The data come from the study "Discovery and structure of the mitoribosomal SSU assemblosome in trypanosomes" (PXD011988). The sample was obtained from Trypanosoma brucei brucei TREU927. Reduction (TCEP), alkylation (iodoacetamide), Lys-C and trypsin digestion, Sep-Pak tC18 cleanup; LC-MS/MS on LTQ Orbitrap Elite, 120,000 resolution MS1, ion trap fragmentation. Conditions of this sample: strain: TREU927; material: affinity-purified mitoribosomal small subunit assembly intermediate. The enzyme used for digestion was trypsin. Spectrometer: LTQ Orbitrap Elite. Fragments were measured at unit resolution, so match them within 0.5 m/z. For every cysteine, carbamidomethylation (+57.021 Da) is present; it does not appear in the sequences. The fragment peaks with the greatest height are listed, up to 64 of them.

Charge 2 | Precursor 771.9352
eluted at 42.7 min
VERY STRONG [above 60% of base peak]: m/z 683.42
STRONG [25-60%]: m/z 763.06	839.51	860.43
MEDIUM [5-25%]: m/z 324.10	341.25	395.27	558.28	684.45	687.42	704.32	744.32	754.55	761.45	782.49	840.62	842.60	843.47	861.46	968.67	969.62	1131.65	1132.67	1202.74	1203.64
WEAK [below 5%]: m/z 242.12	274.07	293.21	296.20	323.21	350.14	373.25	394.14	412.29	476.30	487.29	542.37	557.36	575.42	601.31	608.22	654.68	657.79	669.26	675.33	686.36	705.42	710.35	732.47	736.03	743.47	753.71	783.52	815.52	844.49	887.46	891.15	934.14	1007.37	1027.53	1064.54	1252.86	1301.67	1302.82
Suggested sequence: QLVAYEGVPVNVVR (0.99)
Mods: none | Calculated monoisotopic mass: 1541.8566 Da | Precursor mass error: -0.5 ppm | Explained intensity: 85% | Source protein: 60S ribosomal protein L13a, putative (Tb04.26G5.360, Q585J5) | Neutral mass: 1541.856 Da | Order not fixed by the main ion series: Q1-L2, P9-V10, V13-R14
Peaks accounted for: 242.12 = b(2), 274.07 = y(2), 323.21 = b(3)-18, 341.25 = b(3), 373.25 = y(3), 395.27 = b(4)-17, 412.29 = b(4), 487.29 = y(4), 557.36 = b(5)-18, 558.28 = b(5)-17, 575.42 = b(5), 683.42 = y(6), 684.45 = y(6) iso1, 686.36 = b(6)-18, 687.42 = b(6)-17, 704.32 = b(6), 705.42 = b(6) iso1, 743.47 = b(7)-18, 744.32 = b(7)-17, 761.45 = b(7), 763.06 = precursor-18(2+), 782.49 = y(7), 783.52 = y(7) iso1, 839.51 = y(8), 840.62 = y(8) iso1, 842.60 = b(8)-18, 843.47 = b(8)-17, 844.49 = b(8)-17 iso1, 860.43 = b(8), 861.46 = b(8) iso1, 968.67 = y(9), 969.62 = y(9) iso1, 1131.65 = y(10), 1132.67 = y(10) iso1, 1202.74 = y(11), 1203.64 = y(11) iso1, 1301.67 = y(12)